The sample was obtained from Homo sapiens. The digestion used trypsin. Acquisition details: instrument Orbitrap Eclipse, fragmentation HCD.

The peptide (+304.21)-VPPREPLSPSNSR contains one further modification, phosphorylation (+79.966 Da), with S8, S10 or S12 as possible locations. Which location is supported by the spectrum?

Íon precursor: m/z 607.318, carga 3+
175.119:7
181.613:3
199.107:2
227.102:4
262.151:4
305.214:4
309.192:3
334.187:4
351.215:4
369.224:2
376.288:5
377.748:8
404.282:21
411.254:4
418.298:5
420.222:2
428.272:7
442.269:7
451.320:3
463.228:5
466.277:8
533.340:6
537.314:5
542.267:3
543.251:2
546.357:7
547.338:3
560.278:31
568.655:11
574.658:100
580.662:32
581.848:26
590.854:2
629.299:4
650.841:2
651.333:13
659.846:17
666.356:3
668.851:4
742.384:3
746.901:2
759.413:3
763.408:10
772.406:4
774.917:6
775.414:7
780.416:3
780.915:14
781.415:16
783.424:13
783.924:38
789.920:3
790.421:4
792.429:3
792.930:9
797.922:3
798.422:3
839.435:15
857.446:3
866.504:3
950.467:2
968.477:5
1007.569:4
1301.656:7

The site is S8, that is, (+304.21)-VPPREPLS(+79.97)PSNSR. Checked against y4 at 463.228 and y5 at 560.278: S8 fits, no fit for S10. What is seen for y2 at 262.151, y4 at 463.228 and y5 at 560.278 fits S8 and does not fit S12.

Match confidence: 0.99
Annotated peaks: prec-H3PO4³⁺ = 574.658, y5 = 560.278, b8-H3PO4²⁺ = 581.848, b1 = 404.282, y12-H3PO4²⁺ = 659.846, y8-H3PO4 = 839.435, b4²⁺ = 377.748, b5²⁺ = 442.269, y1 = 175.119, y9-H3PO4 = 968.477, y4 = 463.228, a1 = 376.288, y2 = 262.151, tag ion = 305.214, internal PPR = 351.215, internal EP = 227.102, y6-H3PO4 = 629.299, b7²⁺ = 547.338, y5-H2O = 542.267, y7-H3PO4 = 742.384, b5-NH3 = 866.504, internal EP-CO = 199.107, y5-NH3 = 543.251, y8-H3PO4²⁺ = 420.222